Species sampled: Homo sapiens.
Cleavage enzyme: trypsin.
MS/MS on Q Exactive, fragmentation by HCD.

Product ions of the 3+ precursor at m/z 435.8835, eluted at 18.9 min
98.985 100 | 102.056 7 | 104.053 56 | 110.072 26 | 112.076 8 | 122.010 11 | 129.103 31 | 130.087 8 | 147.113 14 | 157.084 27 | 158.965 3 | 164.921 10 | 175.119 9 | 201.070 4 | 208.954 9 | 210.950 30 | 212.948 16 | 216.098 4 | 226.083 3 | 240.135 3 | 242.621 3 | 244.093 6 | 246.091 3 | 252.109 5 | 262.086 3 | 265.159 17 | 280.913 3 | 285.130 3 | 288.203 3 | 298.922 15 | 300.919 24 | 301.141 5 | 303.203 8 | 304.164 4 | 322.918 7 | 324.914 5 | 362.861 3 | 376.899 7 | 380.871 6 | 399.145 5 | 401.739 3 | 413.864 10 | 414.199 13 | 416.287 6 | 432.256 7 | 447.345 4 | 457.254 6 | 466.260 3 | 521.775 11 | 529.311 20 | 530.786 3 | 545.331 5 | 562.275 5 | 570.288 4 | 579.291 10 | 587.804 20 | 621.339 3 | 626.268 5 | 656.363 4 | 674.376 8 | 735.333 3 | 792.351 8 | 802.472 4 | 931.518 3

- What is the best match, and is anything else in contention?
  1) MNEEKEELK(fo)K - highly likely

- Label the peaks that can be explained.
  102.06 (immonium E); 104.05 (immonium M); 129.10 (y1-H2O); 130.09 (y1-NH3); 147.11 (y1); 246.09 (b2); 303.20 (y2); 401.74 (y6^2); 416.29 (y3); 457.25 (y7-H2O^2); 466.26 (y7^2); 521.78 (y8-H2O^2); 530.79 (y8^2); 545.33 (y4); 579.29 (y9-NH3^2); 587.80 (y9^2); 656.36 (y5-H2O); 674.38 (y5); 802.47 (y6); 931.52 (y7)

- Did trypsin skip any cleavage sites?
  It contains 1, located after K5.

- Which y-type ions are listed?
  y1, y2, y3, y4, y5, y6, y7, y8 and y9.